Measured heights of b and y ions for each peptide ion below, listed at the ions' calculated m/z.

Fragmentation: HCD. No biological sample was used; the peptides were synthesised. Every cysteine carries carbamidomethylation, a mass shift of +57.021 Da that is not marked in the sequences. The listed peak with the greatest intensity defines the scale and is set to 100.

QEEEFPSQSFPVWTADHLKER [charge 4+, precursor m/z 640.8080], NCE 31
175.119 10 y1
387.151 2 b3
451.242 13 y11^3
485.259 7 y8^2
516.194 9 b4
578.299 42 y9^2
627.833 10 y10^2
633.323 3 y16^3
663.262 23 b5
676.359 100 y11^2
682.399 14 y5
749.894 16 y12^2
793.410 17 y13^2
797.426 8 y6
857.439 4 y14^2
868.464 10 y7
900.955 8 y15^2
969.511 15 y8
1155.591 18 y9

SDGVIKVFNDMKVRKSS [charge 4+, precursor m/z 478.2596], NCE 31
106.050 43 y1
193.082 5 y2
203.066 35 b2
260.088 12 b3
352.724 9 y6^2
359.156 5 b4
418.245 59 y7^2
475.758 8 y8^2
477.278 7 y4
480.266 17 y12^3
517.961 23 y13^3
532.779 15 y9^2
550.984 7 y14^3
569.991 100 y15^3
573.319 8 b15^3
600.335 4 b6
602.329 17 b16^3
606.314 33 y10^2
608.333 47 y16^3
655.848 61 y11^2
704.441 13 y6
719.895 49 y12^2
776.437 17 y13^2
835.482 4 y7

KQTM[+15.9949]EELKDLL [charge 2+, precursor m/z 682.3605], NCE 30
132.102 14 y1
245.186 31 y2
257.161 8 b2
488.308 14 y4
560.271 100 b9^2
616.813 82 b10^2
763.329 7 b6
876.413 29 b7
1004.508 10 b8
1107.560 7 y9
1119.535 17 b9

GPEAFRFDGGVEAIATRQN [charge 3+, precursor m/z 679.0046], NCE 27
133.061 5 y1
155.081 8 b2
261.119 3 y2
284.124 10 b3
295.156 3 y5^2
329.669 1 b6^2
351.698 8 y6^2
355.161 6 b4
387.217 2 y7^2
417.220 11 y3
451.738 2 y8^2
460.717 2 b8^2
489.227 2 b9^2
502.230 2 b5
517.738 6 b10^2
518.268 43 y4
567.272 15 b11^2
589.305 100 y5
631.794 32 b12^2
667.312 34 b13^2
689.341 1 y13^2
702.389 37 y6
723.854 3 b14^2
759.373 1 b15^2
767.392 2 y14^2
773.426 28 y7
805.399 1 b7
809.897 1 b16^2
840.926 5 y15^2
876.445 5 y16^2
887.947 5 b17^2
902.469 17 y8
920.426 4 b8
940.966 4 y17^2
951.977 3 b18^2
977.448 2 b9
1001.537 1 y9
1034.469 10 b10
1058.559 1 y10
1133.537 12 b11
1262.580 5 b12
1333.617 9 b13
1446.701 1 b14

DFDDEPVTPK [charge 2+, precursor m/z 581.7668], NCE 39
147.113 18 y1
244.166 100 y2
263.103 27 b2
271.171 1 y5^2
345.213 47 y3
378.130 10 b3
444.282 2 y4
493.157 3 b4
541.334 42 y5
622.199 1 b5
670.377 8 y6
785.404 10 y7
900.431 22 y8

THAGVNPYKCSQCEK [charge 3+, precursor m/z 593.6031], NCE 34
147.113 28 y1
239.114 100 b2
276.155 10 y2
290.646 9 b6^2
310.151 23 b3
339.172 4 b7^2
367.172 5 b4
436.186 24 y3
466.241 16 b5
470.205 6 y7^2
564.245 10 y4
580.284 85 b6
600.263 35 y9^2
651.277 26 y5
657.284 19 y10^2
672.312 5 b12^2
677.337 6 b7
735.329 20 y12^2
770.848 57 y13^2
811.307 77 y6
840.400 10 b8
939.402 48 y7
1102.466 14 y8
1199.518 33 y9

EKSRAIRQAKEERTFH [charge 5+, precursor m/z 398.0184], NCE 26
156.077 42 y1
280.651 11 y4^2
303.145 3 y2
345.172 100 y5^2
345.177 100 b3
390.235 2 b10^3
409.693 11 y6^2
434.562 8 y10^3
472.257 5 y11^3
473.741 5 y7^2
495.936 14 y12^3
509.259 4 y8^2
520.802 11 b9^2
573.289 2 y9^2
584.849 6 b10^2
818.379 2 y6

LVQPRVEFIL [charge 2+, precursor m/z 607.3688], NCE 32
132.102 16 y1
213.160 14 b2
245.186 10 y2
341.218 5 b3
411.745 2 b7^2
485.279 1 b8^2
693.441 1 b6
776.466 2 y6
822.483 44 b7
873.519 59 y7
969.552 100 b8
1001.578 41 y8
1082.636 19 b9
1100.646 5 y9

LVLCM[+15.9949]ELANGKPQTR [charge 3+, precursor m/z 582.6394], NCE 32
175.119 14 y1
213.160 61 b2
251.143 4 y4^2
276.167 4 y2
326.244 5 b3
343.701 3 y6^2
400.722 4 y7^2
404.225 3 y3
436.241 9 y8^2
486.274 2 b4
492.783 10 y9^2
501.278 99 y4
557.304 14 y10^2
629.373 6 y5
630.822 42 y11^2
633.310 2 b5
686.394 20 y6
710.837 77 y12^2
735.876 35 b13^2
762.352 2 b6
767.379 100 y13^2
800.437 27 y7
816.913 11 y14^2
871.474 36 y8
984.559 13 y9
1113.601 10 y10
1260.636 5 y11

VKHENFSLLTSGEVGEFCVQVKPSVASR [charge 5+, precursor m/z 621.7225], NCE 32
175.119 9 y1
228.171 6 b2
262.151 3 y2
308.674 6 y6^2
333.188 8 y3
365.230 2 b3
372.722 6 y7^2
378.195 1 b6^2
410.892 2 y11^3
421.711 3 b7^2
432.257 3 y4
459.915 7 y12^3
478.253 18 b8^2
486.285 11 y9^2
494.272 2 b4
519.289 5 y5
534.795 16 b9^2
535.819 25 y10^2
554.959 2 y15^3
585.319 10 b10^2
608.315 4 b5
615.835 40 y11^2
616.341 100 y6
628.835 5 b11^2
657.346 14 b12^2
689.369 51 y12^2
717.369 1 y20^3
721.867 31 b13^2
744.436 29 y7
753.890 17 y13^2
755.383 6 b6
771.402 4 b14^2
782.401 79 y14^2
799.912 4 b15^2
831.935 10 y15^2
842.416 4 b7
843.505 14 y8
864.434 3 b16^2
924.967 1 y17^2
955.500 9 b8
971.563 17 y9
1068.584 9 b9
1070.632 7 y10
1169.631 3 b10
1230.662 2 y11
1313.685 1 b12